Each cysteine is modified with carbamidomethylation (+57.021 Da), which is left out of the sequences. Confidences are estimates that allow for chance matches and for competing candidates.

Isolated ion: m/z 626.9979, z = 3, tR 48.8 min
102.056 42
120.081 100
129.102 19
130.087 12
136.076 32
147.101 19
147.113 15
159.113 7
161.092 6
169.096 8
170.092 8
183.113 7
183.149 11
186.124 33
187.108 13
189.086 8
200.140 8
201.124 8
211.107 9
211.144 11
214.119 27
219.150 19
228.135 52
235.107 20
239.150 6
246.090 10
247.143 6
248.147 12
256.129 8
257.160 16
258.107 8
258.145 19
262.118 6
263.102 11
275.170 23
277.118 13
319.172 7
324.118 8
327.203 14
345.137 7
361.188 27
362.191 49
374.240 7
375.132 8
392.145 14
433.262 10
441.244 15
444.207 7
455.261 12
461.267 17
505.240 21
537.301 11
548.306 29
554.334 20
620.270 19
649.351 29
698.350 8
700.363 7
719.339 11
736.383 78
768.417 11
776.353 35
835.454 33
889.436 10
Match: LNLNVVDFEVSTSSVQK
ID confidence: confident
Next best: none found
Mods: none | Calculated monoisotopic mass: 1877.9735 Da | Precursor mass error: -0.8 ppm | Order taken from the database: L1-N2, L3-N4, V6-D7, F8-E9
Assignments:
102.056 42 immonium E
120.081 100 immonium F
129.102 19 y(1)-H2O
130.087 12 y(1)-NH3
136.076 32 ?
147.101 19 ?
147.113 15 y(1)
159.113 7 internal-VS-CO
161.092 6 internal-ST-CO
169.096 8 internal-VS-H2O
170.092 8 ?
183.113 7 ?
183.149 11 ?
186.124 33 internal-NV-CO
187.108 13 internal-VS
189.086 8 internal-ST
200.140 8 a(2)
201.124 8 ?
211.107 9 b(2)-NH3
211.144 11 ?
214.119 27 internal-NV
219.150 19 ?
228.135 52 b(2)
235.107 20 internal-DF-CO
239.150 6 ?
246.090 10 ?
247.143 6 ?
248.147 12 ?
256.129 8 ?
257.160 16 y(2)-H2O
258.107 8 ?
258.145 19 y(2)-NH3
262.118 6 ?
263.102 11 internal-DF
275.170 23 y(2)
277.118 13 internal-FE
319.172 7 ?
324.118 8 ?
327.203 14 internal-LNV
345.137 7 ?
361.188 27 ?
362.191 49 ?
374.240 7 y(3)
375.132 8 ?
392.145 14 internal-DFE
433.262 10 ?
441.244 15 internal-NLNV
444.207 7 ?
455.261 12 b(4)
461.267 17 y(4)
505.240 21 ?
537.301 11 b(5)-NH3
548.306 29 y(5)
554.334 20 b(5)
620.270 19 ?
649.351 29 y(6)
698.350 8 ?
700.363 7 ?
719.339 11 ?
736.383 78 y(7)
768.417 11 b(7)
776.353 35 ?
835.454 33 y(8)
889.436 10 ?

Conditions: Protein digestion was performed with trypsin. Spectra from Q Exactive HF, fragmentation method HCD.